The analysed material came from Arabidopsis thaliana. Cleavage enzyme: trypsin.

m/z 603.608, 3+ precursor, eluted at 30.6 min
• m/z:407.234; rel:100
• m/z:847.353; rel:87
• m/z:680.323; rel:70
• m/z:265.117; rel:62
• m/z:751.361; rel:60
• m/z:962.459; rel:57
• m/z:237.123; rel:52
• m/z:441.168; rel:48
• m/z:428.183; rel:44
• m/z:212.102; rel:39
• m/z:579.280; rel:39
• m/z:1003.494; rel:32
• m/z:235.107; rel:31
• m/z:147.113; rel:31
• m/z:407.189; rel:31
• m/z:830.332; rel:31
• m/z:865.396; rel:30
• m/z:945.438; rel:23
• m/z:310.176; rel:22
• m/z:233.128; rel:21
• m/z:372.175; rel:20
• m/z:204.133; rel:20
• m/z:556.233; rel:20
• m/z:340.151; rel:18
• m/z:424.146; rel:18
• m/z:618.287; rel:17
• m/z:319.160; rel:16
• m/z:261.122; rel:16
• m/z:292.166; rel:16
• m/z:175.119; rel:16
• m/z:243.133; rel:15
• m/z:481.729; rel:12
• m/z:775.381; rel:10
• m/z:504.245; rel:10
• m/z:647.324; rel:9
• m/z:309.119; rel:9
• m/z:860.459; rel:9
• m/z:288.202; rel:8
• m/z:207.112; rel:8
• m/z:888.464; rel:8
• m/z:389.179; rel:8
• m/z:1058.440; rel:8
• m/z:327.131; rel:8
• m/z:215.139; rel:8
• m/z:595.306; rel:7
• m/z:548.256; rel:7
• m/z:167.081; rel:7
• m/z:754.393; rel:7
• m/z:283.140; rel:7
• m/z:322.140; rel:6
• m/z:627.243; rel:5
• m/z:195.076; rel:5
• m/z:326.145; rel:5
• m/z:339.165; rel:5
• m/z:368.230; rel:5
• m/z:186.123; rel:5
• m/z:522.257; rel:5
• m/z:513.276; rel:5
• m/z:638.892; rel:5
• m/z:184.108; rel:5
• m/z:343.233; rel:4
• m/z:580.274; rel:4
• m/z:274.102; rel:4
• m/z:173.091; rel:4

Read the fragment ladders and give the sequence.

For precursor m/z 603.608 and charge 3+: neutral mass 1807.802 Da.

We read the y series from the C-terminus, starting from water plus a proton (19.018):
y1 147.113: +128.095 = K
y2 310.176: +163.063 = Y
y3 407.234: +97.058 = P
y4 522.257: +115.023 = D
y5 579.280: +57.023 = G
y6 680.323: +101.043 = T
y7 751.361: +71.038 = A
y8 865.396: +114.035 = N
y9 962.459: +97.063 = P
Interval from the last y ion to the full peptide (MH+): 846.35 = a gap of unknown composition

Beginning at a proton (1.007), read the b ions from the N-terminus:
b2 292.166: +291.159 = perhaps K + Y (order unknown)
b3 407.189: +115.023 = D
b4 504.245: +97.056 = P
b5 618.287: +114.042 = N
b7 847.353: +229.066 = perhaps D + N (order unknown)
b9 1058.440: +211.087 = perhaps N + P (order unknown)

Result: (291.159 Da)DPN(229.066 Da)PNATGDPYK, incomplete where a mass is shown.

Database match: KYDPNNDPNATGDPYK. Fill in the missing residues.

KY accounts for the 291.159 gap (calc. 291.158).
ND accounts for the 229.066 gap (calc. 229.070).
Total: 1807.801 Da calculated, 1807.802 Da from the precursor.

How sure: 0.99
Assignments: y1 (147.113), y2 (310.176), y3 (407.234), y4 (522.257), y5 (579.280), y6 (680.323), y7 (751.361), y8 (865.396), y9 (962.459), y9^2 (481.729), b2 (292.166), b3 (407.189), b4 (504.245), b5 (618.287), b7 (847.353), b9 (1058.440), y9-NH3 (945.438), b3-H2O (389.179), b7-NH3 (830.332), b10-H2O^2 (556.233), int. AT (173.091), int. PN-CO (184.108), int. PN (212.102), int. PY-CO (233.128), int. PY (261.122), int. TGD (274.102), int. PNA (283.140), int. PNN (326.145), int. DPN (327.131)
Likely co-fragmented peptide: RYNNVQLDGK, 2+, precursor 603.81. Ions: y2 (204.133), y3 (319.160), b4 (548.256), b5 (647.324), b6 (775.381), b7 (888.464), b8 (1003.494)